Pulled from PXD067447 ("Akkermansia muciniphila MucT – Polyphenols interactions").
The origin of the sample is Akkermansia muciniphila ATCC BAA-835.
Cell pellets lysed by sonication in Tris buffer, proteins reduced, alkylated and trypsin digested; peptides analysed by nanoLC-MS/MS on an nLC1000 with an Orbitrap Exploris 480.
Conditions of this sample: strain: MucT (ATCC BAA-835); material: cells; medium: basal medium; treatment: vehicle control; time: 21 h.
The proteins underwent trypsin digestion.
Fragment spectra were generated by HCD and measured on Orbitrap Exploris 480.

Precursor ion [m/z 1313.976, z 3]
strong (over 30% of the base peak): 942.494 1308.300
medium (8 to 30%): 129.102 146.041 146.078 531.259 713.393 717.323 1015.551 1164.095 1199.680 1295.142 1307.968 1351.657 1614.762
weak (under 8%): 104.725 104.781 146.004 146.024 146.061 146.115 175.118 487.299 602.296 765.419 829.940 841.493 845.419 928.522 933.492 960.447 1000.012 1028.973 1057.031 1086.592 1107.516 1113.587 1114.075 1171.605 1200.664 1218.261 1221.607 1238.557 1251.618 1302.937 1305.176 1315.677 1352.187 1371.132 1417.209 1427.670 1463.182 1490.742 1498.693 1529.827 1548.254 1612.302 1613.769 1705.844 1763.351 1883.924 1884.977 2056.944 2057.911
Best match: MGVKDADKDFMIFDTLNDPQESKDLASSKPELQAR
Match probability: 0.99
PTMs: none | Elemental formula: C169H271N45O59S2 | Calculated monoisotopic mass: 3938.9030 Da | Share of listed intensity explained: 71% | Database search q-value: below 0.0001 | Protein: Sulfatase (Amuc_0451, B2UNH7) | Species: Akkermansia muciniphila | Precursor neutral mass: 3938.906 Da | Order not shown by the fragments: M1-V3, K4-D5, T15-L16, P19-Q20, S22-D24, P30-E31, L32-A34
Fragment matches:
175.118 y(1)
487.299 y(4)
713.393 y(6)
841.493 y(7)
928.522 y(8)
1015.551 y(9)
1086.592 y(10)
1199.680 y(11)
1529.827 y(14)
765.419 y(14)^2
829.940 y(15)^2
942.494 y(17)^2
1000.012 y(18)^2
1057.031 y(19)^2
1164.095 y(21)^2
1221.607 y(22)^2
1295.142 y(23)^2
1417.209 y(25)^2
1490.742 y(26)^2
1548.254 y(27)^2
1612.302 y(28)^2
1218.261 y(32)^3
531.259 b(5)
602.296 b(6)
717.323 b(7)
845.419 b(8)
960.447 b(9)
1107.516 b(10)
1238.557 b(11)
2056.944 b(18)
1028.973 b(18)^2
1371.132 b(24)^2
1427.670 b(25)^2
1463.182 b(26)^2
933.492 y(17)-H2O^2
1307.968 precursor-H2O^3
1308.300 precursor-NH3^3